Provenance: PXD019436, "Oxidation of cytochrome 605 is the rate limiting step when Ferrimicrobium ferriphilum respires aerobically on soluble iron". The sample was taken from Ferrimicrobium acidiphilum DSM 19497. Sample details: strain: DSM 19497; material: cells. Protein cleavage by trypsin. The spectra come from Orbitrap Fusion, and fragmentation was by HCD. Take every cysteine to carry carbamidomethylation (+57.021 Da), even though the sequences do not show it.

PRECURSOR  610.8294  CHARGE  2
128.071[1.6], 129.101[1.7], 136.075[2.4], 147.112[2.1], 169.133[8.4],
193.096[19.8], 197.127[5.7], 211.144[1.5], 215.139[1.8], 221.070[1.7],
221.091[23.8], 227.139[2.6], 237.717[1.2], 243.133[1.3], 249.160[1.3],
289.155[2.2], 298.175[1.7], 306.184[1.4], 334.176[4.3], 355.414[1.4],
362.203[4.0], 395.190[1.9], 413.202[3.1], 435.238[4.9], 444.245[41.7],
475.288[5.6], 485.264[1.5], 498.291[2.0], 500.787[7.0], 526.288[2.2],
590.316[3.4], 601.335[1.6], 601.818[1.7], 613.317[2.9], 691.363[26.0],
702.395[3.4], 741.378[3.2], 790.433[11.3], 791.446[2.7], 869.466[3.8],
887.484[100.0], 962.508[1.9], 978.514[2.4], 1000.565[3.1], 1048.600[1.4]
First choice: GYLPVTDLSQK
Confidence in the match: 0.99
Close rivals: -
Mods: none | Molecular formula: C55H89N13O18 | Precursor error: -0.5 ppm | Matched intensity: 89% | Backbone bonds with an ion: 8 of 10 | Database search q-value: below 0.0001 | Source protein: Periplasmic oligopeptide-binding protein (oppA, A0A0D8FXN5) | Residues: 322-332 | Termini: one end was not made by the enzyme | Residues the ladder does not order: G1-Y2, S9-Q10
Peak annotations: 129.101 is y1-H2O, 136.075 is imm Y, 147.112 is y1, 169.133 is PV-CO internal, 193.096 is a2, 197.127 is PV internal, 211.144 is LP internal, 221.091 is b2, 298.175 is PVT internal, 306.184 is a3, 334.176 is b3, 362.203 is y3, 413.202 is PVTD internal, 435.238 is y8-H2O 2+, 444.245 is y8 2+, 475.288 is y4, 500.787 is y9 2+, 526.288 is PVTDL internal, 590.316 is y5, 601.818 is precursor-H2O 2+, 613.317 is PVTDLS internal, 691.363 is y6, 790.433 is y7, 869.466 is y8-H2O, 887.484 is y8, 1000.565 is y9